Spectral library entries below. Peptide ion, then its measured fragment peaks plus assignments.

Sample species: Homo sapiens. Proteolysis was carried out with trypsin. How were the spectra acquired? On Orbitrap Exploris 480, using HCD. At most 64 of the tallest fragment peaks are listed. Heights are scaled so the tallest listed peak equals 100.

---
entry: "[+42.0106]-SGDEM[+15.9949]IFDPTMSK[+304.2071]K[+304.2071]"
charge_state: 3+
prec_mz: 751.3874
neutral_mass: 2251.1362
ions:
  - {mz: 110.0714, intensity: 32}
  - {mz: 112.0396, intensity: 7}
  - {mz: 120.0808, intensity: 22, ann: "immonium F"}
  - {mz: 136.0758, intensity: 67}
  - {mz: 145.0609, intensity: 9}
  - {mz: 159.0919, intensity: 10}
  - {mz: 166.0535, intensity: 8}
  - {mz: 167.0818, intensity: 10}
  - {mz: 169.0610, intensity: 16, ann: "b2-H2O"}
  - {mz: 169.1338, intensity: 7}
  - {mz: 173.0558, intensity: 23}
  - {mz: 175.1192, intensity: 23}
  - {mz: 195.0768, intensity: 10}
  - {mz: 199.1079, intensity: 7}
  - {mz: 212.1031, intensity: 6}
  - {mz: 213.0870, intensity: 14}
  - {mz: 230.1703, intensity: 47}
  - {mz: 232.1772, intensity: 9}
  - {mz: 233.1319, intensity: 20}
  - {mz: 233.1803, intensity: 22}
  - {mz: 245.0770, intensity: 20}
  - {mz: 256.0931, intensity: 9}
  - {mz: 259.0750, intensity: 16}
  - {mz: 261.1269, intensity: 7}
  - {mz: 277.0854, intensity: 45}
  - {mz: 284.0877, intensity: 34, ann: "b3-H2O"}
  - {mz: 302.0985, intensity: 100, ann: "b3"}
  - {mz: 305.2144, intensity: 39, ann: "whole tag"}
  - {mz: 323.2255, intensity: 10}
  - {mz: 385.1351, intensity: 7}
  - {mz: 388.2879, intensity: 30}
  - {mz: 392.1130, intensity: 15, ann: "int. DEM[+15.9949]"}
  - {mz: 395.1196, intensity: 11}
  - {mz: 413.1304, intensity: 35, ann: "b4-H2O"}
  - {mz: 418.2981, intensity: 9}
  - {mz: 419.2573, intensity: 11}
  - {mz: 431.1414, intensity: 70, ann: "b4"}
  - {mz: 449.1339, intensity: 32, ann: "int. GDEM[+15.9949]"}
  - {mz: 451.3198, intensity: 74, ann: "y1"}
  - {mz: 485.8306, intensity: 13, ann: "y3²⁺"}
  - {mz: 542.1548, intensity: 24}
  - {mz: 551.3502, intensity: 12, ann: "y4²⁺"}
  - {mz: 560.1653, intensity: 26, ann: "b5-H2O"}
  - {mz: 578.1766, intensity: 27, ann: "b5"}
  - {mz: 582.3602, intensity: 33}
  - {mz: 599.2675, intensity: 11}
  - {mz: 646.3857, intensity: 12}
  - {mz: 649.9016, intensity: 8}
  - {mz: 650.4008, intensity: 79, ann: "y6²⁺"}
  - {mz: 707.9141, intensity: 17, ann: "y7²⁺"}
  - {mz: 746.3375, intensity: 7}
  - {mz: 781.4481, intensity: 17, ann: "y8²⁺"}
  - {mz: 810.5132, intensity: 7}
  - {mz: 814.5313, intensity: 6}
  - {mz: 970.6548, intensity: 9, ann: "y3"}
  - {mz: 1070.6353, intensity: 8}
  - {mz: 1138.6583, intensity: 17}
  - {mz: 1139.6597, intensity: 26}
  - {mz: 1141.6653, intensity: 13}
  - {mz: 1142.6682, intensity: 18}
  - {mz: 1144.6774, intensity: 30}
  - {mz: 1260.7030, intensity: 6}
  - {mz: 1400.7533, intensity: 6}
  - {mz: 1406.7747, intensity: 7}
Confidence: 0.99